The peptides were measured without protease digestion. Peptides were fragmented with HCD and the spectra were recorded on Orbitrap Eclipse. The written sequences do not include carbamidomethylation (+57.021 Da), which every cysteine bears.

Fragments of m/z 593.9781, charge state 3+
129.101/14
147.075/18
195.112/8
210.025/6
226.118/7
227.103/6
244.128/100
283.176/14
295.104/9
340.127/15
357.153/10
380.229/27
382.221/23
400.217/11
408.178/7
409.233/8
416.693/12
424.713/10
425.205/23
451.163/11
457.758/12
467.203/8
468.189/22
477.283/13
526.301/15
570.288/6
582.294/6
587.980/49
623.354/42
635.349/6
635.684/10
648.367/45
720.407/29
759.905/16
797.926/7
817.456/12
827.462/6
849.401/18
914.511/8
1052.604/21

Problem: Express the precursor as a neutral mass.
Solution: (m/z − 1.00728) × 3 = 1778.912 Da.

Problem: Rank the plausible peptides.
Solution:
  QGGNQPQRPPPPPGKPQ - high

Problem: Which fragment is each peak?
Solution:
y2: 244.128
precursor-H2O^3: 587.980
y12^2: 648.367
y6: 623.354
y7: 720.407
internal PPGK: 380.229
internal PQR: 382.221
b8-NH3^2: 425.205
b5-NH3: 468.189
y1: 147.075
b8-NH3: 849.401
b15-H2O^2: 759.905
b4-NH3: 340.127
y5: 526.301
internal PGK: 283.176
internal PPPGK: 477.283
y9^2: 457.758
y8: 817.456
b4: 357.153
b8-H2O^2: 424.713
internal PP: 195.112
b5-H2O: 467.203
y8^2: 409.233
y9: 914.511
y2-H2O: 226.118
y15^2: 797.926
y2-NH3: 227.103
b11-H2O^2: 570.288

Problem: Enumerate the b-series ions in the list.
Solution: b4.

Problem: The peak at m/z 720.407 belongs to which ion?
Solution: m/z 720.407 is assigned as y7, that is, the last 7 residues (PPPGKPQ), charge 1+.

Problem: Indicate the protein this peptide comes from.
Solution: Basic salivary proline-rich protein 4 (PRB4, P10163), residues 42 to 58.